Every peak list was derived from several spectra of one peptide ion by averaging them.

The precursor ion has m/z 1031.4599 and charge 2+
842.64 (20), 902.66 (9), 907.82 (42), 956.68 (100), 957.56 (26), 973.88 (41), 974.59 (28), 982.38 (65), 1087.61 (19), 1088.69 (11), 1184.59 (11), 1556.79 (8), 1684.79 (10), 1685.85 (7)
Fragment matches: 842.64 is y7, 956.68 is b17-H2O 2+, 974.59 is b9-H2O, 982.38 is precursor-H3PO4 2+, 1087.61 is b10-H2O, 1184.59 is y10, 1556.79 is b14-NH3, 1684.79 is b15-H2O
Putative IDs: {"ENPTVHSLNIDS(+79.97)SVENLN": "25%", "ENPTVHSLNIDSS(+79.97)VENLN": "20%", "ENPTVHS(+79.97)LNIDSSVENLN": "5%", "ENPT(+79.97)VHSLNIDSSVENLN": "5%"}
The fragments leave the site open.

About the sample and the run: Species: Plasmodium falciparum. The method of fragmentation was CID. Fragment masses are of low resolution, good to about 0.5 m/z.